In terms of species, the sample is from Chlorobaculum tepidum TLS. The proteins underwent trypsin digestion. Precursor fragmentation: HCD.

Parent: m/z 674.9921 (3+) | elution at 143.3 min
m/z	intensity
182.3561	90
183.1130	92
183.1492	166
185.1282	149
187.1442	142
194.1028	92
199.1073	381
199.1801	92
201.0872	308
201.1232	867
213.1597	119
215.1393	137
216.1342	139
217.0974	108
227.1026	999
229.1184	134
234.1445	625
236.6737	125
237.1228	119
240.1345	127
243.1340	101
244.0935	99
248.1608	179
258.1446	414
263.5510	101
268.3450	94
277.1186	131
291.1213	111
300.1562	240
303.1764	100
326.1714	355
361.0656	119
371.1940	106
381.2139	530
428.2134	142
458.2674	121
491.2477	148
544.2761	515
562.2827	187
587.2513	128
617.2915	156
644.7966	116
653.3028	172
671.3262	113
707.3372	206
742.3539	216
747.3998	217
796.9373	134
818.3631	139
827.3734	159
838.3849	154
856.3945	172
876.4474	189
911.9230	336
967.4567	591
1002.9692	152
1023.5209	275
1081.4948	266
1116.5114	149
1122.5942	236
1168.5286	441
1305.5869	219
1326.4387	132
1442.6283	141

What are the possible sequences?
SLGIEAFHSNPYYYFSK
Estimated probability: 99%
Alternatives: none close

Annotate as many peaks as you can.
183.11 is b2-H2O, 201.09 is internal EA, 201.12 is b2, 215.14 is internal IE-CO, 216.13 is y2-H2O, 234.14 is y2, 240.13 is b3-H2O, 243.13 is internal IE, 258.14 is b3, 300.16 is internal GIE, 371.19 is internal GIEA, 381.21 is y3, 544.28 is y4, 587.25 is internal PYYY, 653.30 is y10^2+, 707.34 is y5, 818.36 is y13-NH3^2+, 911.92 is y15^2+, 967.46 is y7, 1081.49 is y8, 1168.53 is y9, 1305.59 is y10

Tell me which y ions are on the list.
y2, y3, y4, y5, y7, y8, y9, y10 and y15.

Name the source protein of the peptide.
AslB/AtsB family protein (CT0792, Q8KE97), residues 189 to 205.

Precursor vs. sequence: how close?
m/z (calc) = 674.9914; error = +1.1 ppm.

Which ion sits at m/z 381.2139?
It is y3 at m/z 381.2139: the last 3 residues (FSK), charge 1+.